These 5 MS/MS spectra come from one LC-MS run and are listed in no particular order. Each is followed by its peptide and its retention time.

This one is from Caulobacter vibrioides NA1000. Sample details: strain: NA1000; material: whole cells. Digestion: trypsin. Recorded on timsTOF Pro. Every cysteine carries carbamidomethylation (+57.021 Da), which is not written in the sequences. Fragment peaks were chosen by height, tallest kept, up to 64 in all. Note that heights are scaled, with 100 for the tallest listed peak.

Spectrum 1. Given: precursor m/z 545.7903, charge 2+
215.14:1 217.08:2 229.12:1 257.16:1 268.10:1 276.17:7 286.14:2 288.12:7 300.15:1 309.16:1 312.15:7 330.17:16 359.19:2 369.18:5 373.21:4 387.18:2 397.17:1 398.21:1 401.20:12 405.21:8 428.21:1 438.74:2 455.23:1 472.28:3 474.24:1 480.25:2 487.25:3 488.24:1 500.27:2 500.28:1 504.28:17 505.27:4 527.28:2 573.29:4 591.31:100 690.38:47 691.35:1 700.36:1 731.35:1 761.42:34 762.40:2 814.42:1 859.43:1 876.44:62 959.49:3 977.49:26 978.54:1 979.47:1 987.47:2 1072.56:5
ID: LTDAVSVETR [0.99]
Assigned peaks: 591.31 -> y5; 876.44 -> y8; 690.38 -> y6; 761.42 -> y7; 977.49 -> y9; 504.28 -> y4; 330.17 -> b3; 401.20 -> b4; 405.21 -> y3; 288.12 -> TDA internal; 276.17 -> y2; 312.15 -> b3-H2O; 373.21 -> a4; 472.28 -> a5; 959.49 -> y9-H2O; 487.25 -> y4-NH3; 217.08 -> TD internal; 480.25 -> y9-H2O 2+; 500.27 -> b5; 229.12 -> VE internal; 215.14 -> b2
Eluted at 23.5 min

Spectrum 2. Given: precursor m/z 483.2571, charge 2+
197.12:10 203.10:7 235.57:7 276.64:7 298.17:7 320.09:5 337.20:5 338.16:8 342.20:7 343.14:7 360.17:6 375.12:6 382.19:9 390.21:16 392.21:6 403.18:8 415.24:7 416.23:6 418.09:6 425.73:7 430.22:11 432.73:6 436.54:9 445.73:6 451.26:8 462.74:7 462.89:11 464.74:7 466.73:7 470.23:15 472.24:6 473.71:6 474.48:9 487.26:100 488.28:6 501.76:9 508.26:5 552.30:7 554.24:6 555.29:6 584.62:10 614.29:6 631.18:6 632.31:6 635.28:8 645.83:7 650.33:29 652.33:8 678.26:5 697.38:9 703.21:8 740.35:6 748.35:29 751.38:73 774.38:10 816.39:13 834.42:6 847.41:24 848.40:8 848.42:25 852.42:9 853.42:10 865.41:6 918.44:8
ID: ITTYPAGSR [0.99]
Assigned peaks: 487.26 -> y5; 751.38 -> y7; 650.33 -> y6; 390.21 -> y4; 470.23 -> y5-NH3; 853.42 -> y8 iso1; 852.42 -> y8; 298.17 -> b3-H2O; 632.31 -> y6-H2O; 834.42 -> y8-H2O
Eluted at 17.9 min

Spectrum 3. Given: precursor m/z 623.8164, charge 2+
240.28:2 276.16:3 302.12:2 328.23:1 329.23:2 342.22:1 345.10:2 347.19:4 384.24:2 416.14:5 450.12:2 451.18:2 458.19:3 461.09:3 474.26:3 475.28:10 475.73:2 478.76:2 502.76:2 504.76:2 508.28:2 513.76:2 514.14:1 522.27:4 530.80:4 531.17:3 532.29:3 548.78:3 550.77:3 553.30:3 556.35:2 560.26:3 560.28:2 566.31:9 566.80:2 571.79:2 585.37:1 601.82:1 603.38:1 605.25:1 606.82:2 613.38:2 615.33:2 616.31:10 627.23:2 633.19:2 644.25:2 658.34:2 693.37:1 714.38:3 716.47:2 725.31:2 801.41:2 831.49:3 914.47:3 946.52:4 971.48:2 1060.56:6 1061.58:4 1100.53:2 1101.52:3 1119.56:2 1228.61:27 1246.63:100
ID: DANDDLKKAEK [0.99]
Assigned peaks: 1246.63 -> parent; 475.28 -> y4; 566.31 -> y10 2+; 1060.56 -> y9; 416.14 -> b4; 522.27 -> y9-NH3 2+; 347.19 -> y3; 946.52 -> y8; 831.49 -> y7; 531.17 -> b5; 276.16 -> y2; 550.77 -> b10 2+; 345.10 -> NDD internal; 971.48 -> b9; 627.23 -> b6-NH3; 716.47 -> y6; 644.25 -> b6; 1100.53 -> b10; 328.23 -> KKA internal; 514.14 -> b5-NH3; 603.38 -> y5; 585.37 -> y5-H2O
Eluted at 13.6 min

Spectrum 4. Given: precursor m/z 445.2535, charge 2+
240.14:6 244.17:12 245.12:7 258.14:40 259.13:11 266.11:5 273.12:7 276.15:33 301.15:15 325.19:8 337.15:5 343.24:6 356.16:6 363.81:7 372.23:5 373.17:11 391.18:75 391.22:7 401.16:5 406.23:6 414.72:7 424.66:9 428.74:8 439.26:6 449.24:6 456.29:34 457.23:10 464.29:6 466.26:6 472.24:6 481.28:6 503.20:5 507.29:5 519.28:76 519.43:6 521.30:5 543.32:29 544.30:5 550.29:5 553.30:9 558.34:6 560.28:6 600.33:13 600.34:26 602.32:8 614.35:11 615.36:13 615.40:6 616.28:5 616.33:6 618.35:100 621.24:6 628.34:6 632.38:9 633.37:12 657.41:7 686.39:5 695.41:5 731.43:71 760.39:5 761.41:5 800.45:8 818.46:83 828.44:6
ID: ASLVKDEK [0.99]
Assigned peaks: 618.35 -> y5; 818.46 -> y7; 519.28 -> y4; 391.18 -> y3; 731.43 -> y6; 258.14 -> y2-H2O; 276.15 -> y2; 244.17 -> a3; 259.13 -> y2-NH3; 614.35 -> b6; 373.17 -> y3-H2O; 800.45 -> y7-H2O; 472.24 -> VKDE internal
Eluted at 12.6 min

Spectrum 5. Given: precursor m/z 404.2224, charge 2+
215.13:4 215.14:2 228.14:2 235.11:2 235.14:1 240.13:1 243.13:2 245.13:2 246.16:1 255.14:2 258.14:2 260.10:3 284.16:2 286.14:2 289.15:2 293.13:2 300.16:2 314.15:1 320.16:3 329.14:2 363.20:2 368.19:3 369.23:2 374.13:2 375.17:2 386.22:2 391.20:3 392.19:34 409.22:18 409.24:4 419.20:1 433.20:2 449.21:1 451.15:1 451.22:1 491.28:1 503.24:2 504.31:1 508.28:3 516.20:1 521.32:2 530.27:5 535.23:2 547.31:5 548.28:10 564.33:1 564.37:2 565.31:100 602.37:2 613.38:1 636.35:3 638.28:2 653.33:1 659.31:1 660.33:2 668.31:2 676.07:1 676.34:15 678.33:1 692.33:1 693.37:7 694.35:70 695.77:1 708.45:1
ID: LEGVYAR [0.99]
Assigned peaks: 565.31 -> y5; 694.35 -> y6; 392.19 -> y3-NH3; 409.22 -> y3; 676.34 -> y6-H2O; 548.28 -> y5-NH3; 320.16 -> GVY internal; 508.28 -> y4; 391.20 -> GVYA internal; 215.14 -> a2; 235.11 -> YA internal; 243.13 -> b2; 286.14 -> EGV internal; 246.16 -> y2
Eluted at 20.1 min